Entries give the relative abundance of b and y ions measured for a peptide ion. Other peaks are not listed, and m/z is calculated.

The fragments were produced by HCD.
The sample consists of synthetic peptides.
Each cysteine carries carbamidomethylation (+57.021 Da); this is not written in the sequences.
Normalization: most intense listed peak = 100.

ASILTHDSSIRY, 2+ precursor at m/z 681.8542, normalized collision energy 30
159.076=8 b2
182.081=1 y1
272.160=36 b3
338.182=8 y2
385.245=16 b4
439.212=52 y7++
451.266=5 y3
486.292=9 b5
489.736=56 y8++
538.298=5 y4
546.278=46 y9++
591.317=19 b11++
602.820=32 y10++
623.351=5 b6
625.330=46 y5
646.336=22 y11++
738.378=9 b7
740.357=57 y6
825.410=3 b8
877.416=85 y7
912.442=2 b9
978.464=100 y8
1091.548=37 y9
1204.632=4 y10

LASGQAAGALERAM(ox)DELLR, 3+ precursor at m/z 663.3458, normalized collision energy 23
185.128=26 b2
272.160=7 b3
457.241=6 b5
510.269=4 y8++
528.278=6 b6
530.330=2 y4
574.790=2 y9++
599.315=5 b7
631.332=7 y10++
656.336=2 b8
666.851=4 y11++
695.361=38 y12++
730.880=38 y13++
766.398=44 y14++
830.428=14 y15++
858.939=22 y16++
863.429=1 y7
902.455=100 y17++
937.973=19 y18++

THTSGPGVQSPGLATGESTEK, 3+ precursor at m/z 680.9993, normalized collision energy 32
147.113=52 y1
239.114=48 b2
319.648=14 b7++
369.182=28 b8++
427.194=14 b4
464.235=28 y4
476.728=17 b10++
484.215=28 b5
545.275=79 y11++
553.765=14 b12++
588.791=21 y12++
638.289=76 b7
650.299=34 y6
737.358=93 b8
751.347=72 y7
822.384=100 y8
865.416=45 b9
952.448=31 b10
992.490=45 y10
1089.542=97 y11
1106.522=17 b12
1176.574=34 y12

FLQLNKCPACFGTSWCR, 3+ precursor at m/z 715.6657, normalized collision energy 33
175.119=16 y1
261.160=60 b2
335.150=12 y2
389.218=36 b3
452.739=2 b7++
502.302=6 b4
521.229=14 y3
608.261=29 y4
616.345=7 b5
621.263=7 y10++
701.279=6 y11++
709.309=25 y5
765.326=10 y12++
766.330=100 y6
822.347=8 y13++
878.889=7 y14++
904.471=18 b7
913.398=71 y7
942.919=7 y15++
1073.429=51 y8
1144.466=9 y9
1241.519=73 y10
1401.550=21 y11

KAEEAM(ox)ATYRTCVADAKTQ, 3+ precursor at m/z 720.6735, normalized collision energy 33
147.076=66 y1
200.139=39 b2
248.124=100 y2
329.182=14 b3
376.219=18 y3
447.256=25 y4
458.225=7 b4
529.262=7 b5
562.283=5 y5
584.277=2 b10++
633.320=7 y6
656.819=2 y11++
676.297=2 b6
707.343=5 y12++
714.816=7 b12++
742.862=5 y13++
764.350=7 b13++
799.869=5 b14++
816.379=5 y14++
848.382=7 b8
851.898=7 y15++
857.382=34 b15++
892.901=14 b16++
916.419=5 y16++
956.948=11 b17++
980.941=5 y17++
1007.472=5 b18++
1016.459=7 y18++

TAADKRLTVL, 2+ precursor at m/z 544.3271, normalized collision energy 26
132.102=11 y1
173.092=63 b2
231.170=13 y2
244.129=14 b3
359.156=24 b4
365.253=12 y6++
422.766=5 y7++
429.246=22 b8++
458.285=89 y8++
478.780=100 b9++
487.251=5 b5
493.803=39 y9++
601.403=14 y5
643.352=5 b6
729.498=42 y6
756.436=11 b7
844.525=33 y7
857.484=13 b8
915.562=62 y8
956.552=6 b9
986.599=3 y9

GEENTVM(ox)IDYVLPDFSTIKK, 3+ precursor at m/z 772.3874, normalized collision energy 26
147.113=5 y1
187.071=34 b2
275.208=3 y2
316.114=9 b3
362.224=1 y6++
430.157=4 b4
468.263=51 y8++
524.805=18 y9++
531.205=8 b5
576.372=3 y5
630.273=3 b6
655.871=3 y11++
713.385=6 y12++
723.440=8 y6
769.927=8 y13++
838.467=6 y7
843.445=36 y14++
892.979=29 y15++
935.520=100 y8
943.503=19 y16++
1000.524=27 y17++
1005.419=5 b9
1048.604=25 y9
1065.045=18 y18++
1147.672=7 y10
1168.483=6 b10
1267.551=8 b11
1310.735=4 y11
1380.635=2 b12
1425.762=5 y12

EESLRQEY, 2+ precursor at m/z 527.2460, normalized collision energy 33
182.081=75 y1
259.092=10 b2
595.283=41 y4
615.310=10 b5
708.367=20 y5
743.368=8 b6
795.400=100 y6
872.411=12 b7
924.442=7 y7